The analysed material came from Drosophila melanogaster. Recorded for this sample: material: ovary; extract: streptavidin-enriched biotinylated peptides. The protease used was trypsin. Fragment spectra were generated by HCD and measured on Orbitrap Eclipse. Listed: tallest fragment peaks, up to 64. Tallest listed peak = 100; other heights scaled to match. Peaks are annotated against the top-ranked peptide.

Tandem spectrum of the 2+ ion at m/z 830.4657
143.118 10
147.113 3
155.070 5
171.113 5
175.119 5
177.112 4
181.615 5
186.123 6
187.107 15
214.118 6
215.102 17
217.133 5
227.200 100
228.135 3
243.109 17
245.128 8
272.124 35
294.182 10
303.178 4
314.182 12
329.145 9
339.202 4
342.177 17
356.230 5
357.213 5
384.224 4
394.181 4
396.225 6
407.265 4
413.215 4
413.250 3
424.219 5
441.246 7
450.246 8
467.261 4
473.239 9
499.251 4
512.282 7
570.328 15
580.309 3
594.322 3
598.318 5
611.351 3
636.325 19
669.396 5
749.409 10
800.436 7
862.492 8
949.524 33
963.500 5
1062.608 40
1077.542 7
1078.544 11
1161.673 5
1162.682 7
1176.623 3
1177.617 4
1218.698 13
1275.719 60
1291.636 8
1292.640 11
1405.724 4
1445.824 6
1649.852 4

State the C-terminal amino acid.
R, arginine.

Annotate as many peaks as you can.
* 143.118 = internal GI-28
* 171.113 = internal GI
* 175.119 = y1
* 187.107 = a2
* 214.118 = internal GGV
* 215.102 = b2
* 228.135 = internal GIG
* 272.124 = b3
* 303.178 = y2
* 357.213 = internal GVIS
* 424.219 = b5-18
* 450.246 = y3
* 499.251 = b6
* 580.309 = b7-18
* 598.318 = b7
* 636.325 = y4
* 749.409 = y5
* 862.492 = y6
* 949.524 = y7
* 1062.608 = y8
* 1161.673 = y9
* 1162.682 = y9 iso1
* 1218.698 = y10
* 1275.719 = y11
* 1445.824 = y13

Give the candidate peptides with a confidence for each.
  DVGIGGVISLLWFQR (prob. 99%)
Likely interfering peptide: GANVVAVNDPFIDVNYMVYLFK, charge 3, m/z 830.09; its peaks: y1 147.113, b3 243.109, y2 294.182, b4 342.177, y3 407.265, b5 441.246, b6 512.282, y4 570.328, b7 611.351, y5 669.396, y6 800.436, y7 963.500, y8 1077.542, y10 1291.636